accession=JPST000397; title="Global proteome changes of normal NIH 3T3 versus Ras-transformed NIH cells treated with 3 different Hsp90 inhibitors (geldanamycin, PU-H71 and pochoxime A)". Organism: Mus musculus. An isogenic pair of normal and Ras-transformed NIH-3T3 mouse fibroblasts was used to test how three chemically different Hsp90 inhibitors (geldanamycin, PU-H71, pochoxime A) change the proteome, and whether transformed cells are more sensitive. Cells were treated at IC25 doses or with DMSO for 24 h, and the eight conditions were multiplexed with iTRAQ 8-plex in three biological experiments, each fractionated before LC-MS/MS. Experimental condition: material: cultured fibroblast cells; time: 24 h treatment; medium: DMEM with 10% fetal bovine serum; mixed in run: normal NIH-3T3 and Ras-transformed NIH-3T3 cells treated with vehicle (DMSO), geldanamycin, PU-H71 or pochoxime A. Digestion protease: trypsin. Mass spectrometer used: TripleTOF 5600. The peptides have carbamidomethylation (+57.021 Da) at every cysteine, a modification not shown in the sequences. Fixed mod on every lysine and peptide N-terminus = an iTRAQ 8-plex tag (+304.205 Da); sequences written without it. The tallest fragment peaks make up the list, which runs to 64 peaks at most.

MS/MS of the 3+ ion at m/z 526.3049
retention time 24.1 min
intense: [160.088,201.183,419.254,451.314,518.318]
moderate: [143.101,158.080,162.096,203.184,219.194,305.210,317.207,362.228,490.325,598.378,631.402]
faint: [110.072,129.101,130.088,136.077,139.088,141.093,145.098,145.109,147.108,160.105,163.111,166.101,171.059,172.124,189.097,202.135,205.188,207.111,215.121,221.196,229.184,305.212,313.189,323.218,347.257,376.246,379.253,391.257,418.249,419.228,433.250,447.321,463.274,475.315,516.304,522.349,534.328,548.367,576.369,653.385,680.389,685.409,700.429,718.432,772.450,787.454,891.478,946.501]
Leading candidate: NVISSSSFK
Confidence: firm
Other possibilities: none close
Modifications: only the fixed ones | Elemental formula: C56[13C]14H117N17[15N]2O21 | Backbone bonds with an ion: 8 of 8 | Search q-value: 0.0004 | Protein match: COP9 signalosome complex subunit 1 (Gps1, Q99LD4) | Position in protein: 289-297 | Protein's organism: Mus musculus | Order not shown by the fragments: none
Assigned peaks: {"intact tag": 305.210, "a1": 391.257, "b1": 419.254, "y1": 451.314, "a2": 490.325, "b2": 518.318, "y2": 598.378, "b3": 631.402, "y3": 685.409, "b4-18": 700.429, "b4": 718.432, "y4": 772.450, "b5-18": 787.454, "y6": 946.501}